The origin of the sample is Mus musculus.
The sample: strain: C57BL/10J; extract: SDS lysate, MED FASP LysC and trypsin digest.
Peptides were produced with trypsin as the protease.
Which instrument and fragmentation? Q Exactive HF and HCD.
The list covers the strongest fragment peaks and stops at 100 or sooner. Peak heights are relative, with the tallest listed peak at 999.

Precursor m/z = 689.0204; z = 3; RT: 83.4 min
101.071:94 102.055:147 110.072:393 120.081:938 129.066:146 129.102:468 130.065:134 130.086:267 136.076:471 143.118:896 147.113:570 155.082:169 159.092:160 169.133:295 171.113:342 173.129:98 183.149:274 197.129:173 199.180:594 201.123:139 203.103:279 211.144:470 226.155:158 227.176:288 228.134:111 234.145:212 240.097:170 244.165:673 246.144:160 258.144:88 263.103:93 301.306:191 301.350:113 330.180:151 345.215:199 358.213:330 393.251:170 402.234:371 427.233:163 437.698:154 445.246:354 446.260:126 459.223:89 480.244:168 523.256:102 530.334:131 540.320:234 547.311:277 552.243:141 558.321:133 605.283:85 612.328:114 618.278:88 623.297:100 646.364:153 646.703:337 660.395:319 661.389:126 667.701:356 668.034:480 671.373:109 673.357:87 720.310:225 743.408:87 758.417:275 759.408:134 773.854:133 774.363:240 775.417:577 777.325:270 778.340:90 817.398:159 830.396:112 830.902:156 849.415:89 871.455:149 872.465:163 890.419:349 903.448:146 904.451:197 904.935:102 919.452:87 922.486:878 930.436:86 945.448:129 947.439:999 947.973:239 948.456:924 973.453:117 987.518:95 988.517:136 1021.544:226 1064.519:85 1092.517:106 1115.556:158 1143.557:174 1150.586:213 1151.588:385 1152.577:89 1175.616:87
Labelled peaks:
| m/z | ion |
|---|---|
| 147.113 | y1 |
| 244.165 | y2 |
| 345.215 | y3 |
| 446.260 | y4 |
| 547.311 | y5 |
| 660.395 | y6 |
| 775.417 | y7 |
| 922.486 | y8 |
| 1021.544 | y9 |
| 1175.616 | y11 |
| 947.973 | y17 2+ |
| 171.113 | b2 |
| 612.328 | b6 |
| 890.419 | b8 |
| 947.439 | b9 |
| 1143.557 | b11 |
| 129.102 | y1-H2O |
| 130.086 | y1-NH3 |
| 226.155 | y2-H2O |
| 143.118 | a2 |
| 459.223 | internal PVFD |
| 605.283 | internal PRGMY |
| 673.357 | internal PVFDLT |
| 720.310 | internal PRGMYD |
| 120.081 | F immonium |
| 136.076 | Y immonium |
Sequence: AVPRGMYDGPVFDLTTTPK
Reliability: 99%
Close rivals: none found
Calculated monoisotopic mass: 2064.0350 Da; Mass error: +2.1 ppm; Matched intensity: 40%; Protein: Dihydropyrimidinase-related protein 3 (Dpysl3, Q62188); Position in protein: 493-511; Organism: Mus musculus; Observed mass: 2064.039 Da; Termini: one end was not made by the enzyme; Stretches of unproven order: A1-V2, P3-M6, Y7-D8